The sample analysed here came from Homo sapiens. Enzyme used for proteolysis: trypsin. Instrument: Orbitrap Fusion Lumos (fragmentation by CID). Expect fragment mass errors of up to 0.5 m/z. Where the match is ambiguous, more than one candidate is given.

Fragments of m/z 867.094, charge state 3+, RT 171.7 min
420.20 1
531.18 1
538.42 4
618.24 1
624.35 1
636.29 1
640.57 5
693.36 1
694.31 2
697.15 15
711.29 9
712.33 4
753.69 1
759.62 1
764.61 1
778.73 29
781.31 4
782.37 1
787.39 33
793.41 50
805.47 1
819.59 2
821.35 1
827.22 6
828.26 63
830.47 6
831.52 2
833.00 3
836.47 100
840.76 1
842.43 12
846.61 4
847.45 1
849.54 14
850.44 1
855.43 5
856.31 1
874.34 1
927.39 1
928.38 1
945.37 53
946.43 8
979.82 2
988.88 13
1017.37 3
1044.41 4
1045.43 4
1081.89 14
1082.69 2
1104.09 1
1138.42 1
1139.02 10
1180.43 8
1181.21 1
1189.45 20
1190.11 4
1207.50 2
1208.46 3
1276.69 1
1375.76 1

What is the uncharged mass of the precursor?
It is 2598.260 Da, since (m/z − 1.00728) × 3 gives that value.

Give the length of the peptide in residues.
It has 19 residues.

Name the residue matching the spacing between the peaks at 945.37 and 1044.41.
Between the peaks lies a gap of 99.04, matching valine (V), for which the residue mass is 99.07.

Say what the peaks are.
y_7 = 711.29 | y_9 +AY = 945.37 | y_10 +V = 1044.41 | b_5(2+) = 538.42 | b_7(2+) +GF = 640.57 | b_8(2+) +L = 697.15 | b_9(2+) +Y = 778.73 | b_10(2+) +V = 828.26 | b_13(2+) +AYS = 988.88 | b_14(2+) +G = 1017.37 | b_15(2+) +E = 1081.89 | b_16(2+) +N = 1139.02 | b_17(2+) or y_11-H2O = 1189.45 | y_7 iso1 = 712.33 | y_9 iso1 = 946.43

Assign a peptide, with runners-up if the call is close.
(tmt)-EK(tmt)DEDGFLYVAYSGENTFG
Probability: 99%
Also possible: nothing close